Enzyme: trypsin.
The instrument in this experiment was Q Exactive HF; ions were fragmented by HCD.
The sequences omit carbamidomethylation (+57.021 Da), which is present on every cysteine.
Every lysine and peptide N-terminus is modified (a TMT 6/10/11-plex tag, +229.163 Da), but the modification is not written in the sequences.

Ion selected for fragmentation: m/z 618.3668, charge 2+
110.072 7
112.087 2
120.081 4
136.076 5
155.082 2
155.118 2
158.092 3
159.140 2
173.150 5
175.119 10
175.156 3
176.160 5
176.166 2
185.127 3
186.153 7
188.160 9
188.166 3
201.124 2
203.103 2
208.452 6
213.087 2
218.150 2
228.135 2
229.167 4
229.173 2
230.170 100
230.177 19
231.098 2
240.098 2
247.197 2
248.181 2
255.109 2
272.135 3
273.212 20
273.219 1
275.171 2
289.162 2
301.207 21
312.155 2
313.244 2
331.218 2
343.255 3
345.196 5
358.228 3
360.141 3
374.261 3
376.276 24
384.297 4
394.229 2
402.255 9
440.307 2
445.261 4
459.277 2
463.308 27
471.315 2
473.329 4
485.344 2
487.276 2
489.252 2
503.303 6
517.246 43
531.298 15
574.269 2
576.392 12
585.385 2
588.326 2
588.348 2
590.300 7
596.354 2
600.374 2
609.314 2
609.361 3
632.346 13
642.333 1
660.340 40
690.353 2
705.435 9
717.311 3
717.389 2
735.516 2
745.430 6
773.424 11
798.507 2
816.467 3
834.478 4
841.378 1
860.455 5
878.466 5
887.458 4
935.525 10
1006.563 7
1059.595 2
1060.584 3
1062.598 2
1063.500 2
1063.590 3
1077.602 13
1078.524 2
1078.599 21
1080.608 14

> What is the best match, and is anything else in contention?
* ATEEISK [99%]

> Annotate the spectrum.
230.170 cleaved tag; 660.340 b4; 463.308 y2; 376.276 y1; 301.207 b1; 273.212 a1; 531.298 b3; 632.346 a4; 576.392 y3; 773.424 b5; 935.525 y6; 402.255 b2; 705.435 y4; 503.303 a3; 745.430 a5; 860.455 b6; 834.478 y5; 609.361 precursor-H2O^2; 360.141 int(TEE); 816.467 y5-H2O; 374.261 a2; 642.333 b4-H2O

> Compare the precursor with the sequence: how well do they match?
Error +1.3 ppm vs. calculated m/z 618.3660.

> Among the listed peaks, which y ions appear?
y1, y2, y3, y4, y5 and y6.

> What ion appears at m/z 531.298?
The m/z 531.298 peak is b3, meaning the first 3 residues (ATE), charge 1+.